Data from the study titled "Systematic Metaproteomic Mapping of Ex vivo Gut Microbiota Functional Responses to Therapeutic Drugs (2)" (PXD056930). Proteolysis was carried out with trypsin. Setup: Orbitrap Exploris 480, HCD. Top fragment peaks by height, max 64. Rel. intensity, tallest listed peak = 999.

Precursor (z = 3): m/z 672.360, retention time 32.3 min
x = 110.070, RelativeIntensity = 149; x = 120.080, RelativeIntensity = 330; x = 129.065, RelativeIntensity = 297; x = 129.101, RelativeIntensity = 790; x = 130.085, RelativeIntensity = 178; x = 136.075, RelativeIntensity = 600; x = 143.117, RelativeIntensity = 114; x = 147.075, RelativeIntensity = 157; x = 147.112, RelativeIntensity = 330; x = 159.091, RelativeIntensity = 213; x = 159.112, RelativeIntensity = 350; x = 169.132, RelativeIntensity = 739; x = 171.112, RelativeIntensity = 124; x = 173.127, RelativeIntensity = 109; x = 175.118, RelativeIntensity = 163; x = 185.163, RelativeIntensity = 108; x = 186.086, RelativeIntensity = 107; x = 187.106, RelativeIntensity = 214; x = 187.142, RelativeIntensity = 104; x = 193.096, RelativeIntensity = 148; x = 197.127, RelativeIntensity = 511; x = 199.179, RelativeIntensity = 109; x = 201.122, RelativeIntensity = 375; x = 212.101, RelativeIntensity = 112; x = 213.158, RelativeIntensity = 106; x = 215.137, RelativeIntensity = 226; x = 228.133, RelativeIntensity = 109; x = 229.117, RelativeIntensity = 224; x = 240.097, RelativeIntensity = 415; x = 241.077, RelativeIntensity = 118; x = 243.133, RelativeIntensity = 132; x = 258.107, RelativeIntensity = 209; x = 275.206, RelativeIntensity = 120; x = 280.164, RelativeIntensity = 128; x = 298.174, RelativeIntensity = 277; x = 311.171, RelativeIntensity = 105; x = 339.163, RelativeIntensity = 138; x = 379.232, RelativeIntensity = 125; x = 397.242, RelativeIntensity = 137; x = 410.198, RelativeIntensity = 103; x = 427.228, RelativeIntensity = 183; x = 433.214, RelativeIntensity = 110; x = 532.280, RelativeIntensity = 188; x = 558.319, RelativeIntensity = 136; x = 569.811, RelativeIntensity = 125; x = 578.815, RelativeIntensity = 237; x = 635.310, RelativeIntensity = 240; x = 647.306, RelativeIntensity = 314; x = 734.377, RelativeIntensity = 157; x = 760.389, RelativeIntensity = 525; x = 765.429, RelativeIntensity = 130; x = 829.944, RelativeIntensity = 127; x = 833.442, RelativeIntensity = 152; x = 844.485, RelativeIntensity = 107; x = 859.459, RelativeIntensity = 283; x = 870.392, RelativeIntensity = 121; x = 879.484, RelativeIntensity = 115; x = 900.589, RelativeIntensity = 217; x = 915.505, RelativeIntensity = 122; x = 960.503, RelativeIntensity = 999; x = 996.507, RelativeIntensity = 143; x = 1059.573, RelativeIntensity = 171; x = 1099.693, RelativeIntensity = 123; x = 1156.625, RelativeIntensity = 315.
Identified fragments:
147.112	y1
275.206	y2
900.589	y8
1099.693	y10
765.429	y14(2+)
829.944	y15(2+)
879.484	y16(2+)
258.107	b2
129.101	y1-H2O
130.085	y1-NH3
240.097	b2-H2O
241.077	b2-NH3
339.163	b3-H2O
Suggested sequence: EQVEEEATAQGIVDKIKK, probable
Modified residues: none
Chemical formula: C86H147N23O32
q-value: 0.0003
Neutral mass: 2014.058 Da